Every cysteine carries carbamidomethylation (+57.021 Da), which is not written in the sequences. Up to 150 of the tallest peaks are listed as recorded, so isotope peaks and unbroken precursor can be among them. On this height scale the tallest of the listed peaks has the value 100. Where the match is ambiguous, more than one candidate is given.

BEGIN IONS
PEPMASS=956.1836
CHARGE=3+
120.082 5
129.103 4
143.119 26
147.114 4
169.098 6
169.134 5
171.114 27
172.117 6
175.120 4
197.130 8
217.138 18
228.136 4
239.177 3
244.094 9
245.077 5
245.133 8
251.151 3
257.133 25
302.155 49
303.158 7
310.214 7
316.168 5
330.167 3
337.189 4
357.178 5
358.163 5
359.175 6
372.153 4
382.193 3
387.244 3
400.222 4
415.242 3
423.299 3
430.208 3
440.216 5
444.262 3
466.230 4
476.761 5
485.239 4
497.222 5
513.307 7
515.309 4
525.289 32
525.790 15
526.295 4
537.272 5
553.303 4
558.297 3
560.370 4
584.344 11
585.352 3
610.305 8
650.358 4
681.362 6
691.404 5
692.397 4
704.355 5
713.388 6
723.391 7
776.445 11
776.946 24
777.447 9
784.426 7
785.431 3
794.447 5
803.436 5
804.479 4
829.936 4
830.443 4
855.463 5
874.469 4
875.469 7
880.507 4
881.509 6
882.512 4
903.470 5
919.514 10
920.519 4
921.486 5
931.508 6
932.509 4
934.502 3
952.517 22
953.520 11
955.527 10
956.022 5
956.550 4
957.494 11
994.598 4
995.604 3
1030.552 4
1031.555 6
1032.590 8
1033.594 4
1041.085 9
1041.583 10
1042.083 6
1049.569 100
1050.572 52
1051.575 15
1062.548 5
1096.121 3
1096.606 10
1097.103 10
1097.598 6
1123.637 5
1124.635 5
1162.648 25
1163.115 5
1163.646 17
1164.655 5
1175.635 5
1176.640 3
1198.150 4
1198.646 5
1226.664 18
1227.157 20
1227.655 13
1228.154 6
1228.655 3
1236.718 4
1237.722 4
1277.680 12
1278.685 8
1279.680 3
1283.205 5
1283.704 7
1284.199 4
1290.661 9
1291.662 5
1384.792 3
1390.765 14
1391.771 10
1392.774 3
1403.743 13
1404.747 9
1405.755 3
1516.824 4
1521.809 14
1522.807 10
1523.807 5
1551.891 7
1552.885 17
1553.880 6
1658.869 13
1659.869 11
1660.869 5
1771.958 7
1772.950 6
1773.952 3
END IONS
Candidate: GIMLGADQPVILHMLDIPPAAEALN(-17.03)GVK [70%]
Identified fragments:
y1 +K 147.114
y4 +N(-17.03)GV 400.222
y5 +L 513.307
y6 +A 584.344
y7 +E 713.388
y8 +A 784.426
y9 +A 855.463
y10 +P 952.517
y10^2 476.761
y11 +P 1049.569
y11^2 525.289
y12 +I 1162.648
y13 +D 1277.680
y14 +L 1390.765
y15 +M 1521.809
y16 +H 1658.869
y16^2 829.936
y17 +L 1771.958
y20^2 +PVI 1041.085
y23^2 +ADQ 1198.150
y24^2 +G 1226.664
y25^2 +L 1283.205
b2 +GI 171.114
b3 +M 302.155
b4 +L 415.242
y1-H2O 129.103
y10-H2O 934.502
y11-H2O 1031.555
y21-NH3^2 1096.606
a2 143.119
a4 387.244
int. PA 169.098
int. PV-CO 169.134
int. PV 197.130
int. IM-CO 217.138
int. DQ 244.094
int. IM 245.133
int. LH 251.151
int. PVI 310.214
int. PPAA 337.189
int. LGAD 357.178
int. GADQ 372.153
int. LHM 382.193
int. PVIL 423.299
int. DQPV 440.216
int. PPAAE 466.230
int. HMLD 497.222
int. PPAAEA 537.272
int. PAAEAL 553.303
int. PVILHM 691.404
b2 13C 172.117
b3 13C 303.158
y11^2 13C 525.790
y11^2 13C2 526.295
y6 13C 585.352
y8 13C 785.431
y16^2 13C 830.443
y10 13C 953.520
y20^2 13C 1041.583
y20^2 13C2 1042.083
y11 13C 1050.572
y11 13C2 1051.575
y21-NH3^2 13C 1097.103
y21-NH3^2 13C2 1097.598
y12 13C 1163.646
y12 13C2 1164.655
y23^2 13C 1198.646
y24^2 13C 1227.157
y24^2 13C2 1227.655
y24^2 13C3 1228.154
y13 13C 1278.685
y13 13C2 1279.680
y25^2 13C 1283.704
y25^2 13C2 1284.199
y14 13C 1391.771
y14 13C2 1392.774
y15 13C 1522.807
y15 13C2 1523.807
y16 13C 1659.869
y16 13C2 1660.869
y17 13C 1772.950
y17 13C2 1773.952

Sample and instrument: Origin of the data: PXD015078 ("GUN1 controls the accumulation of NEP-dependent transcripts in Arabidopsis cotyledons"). Species: Arabidopsis thaliana. Recorded for this sample: strain: Col-0; genotype: wild type; material: seedlings (cotyledons); treatment: lincomycin; time: 6 days after sowing; extract: soluble protein fraction. Protein cleavage by trypsin. Run on Q Exactive.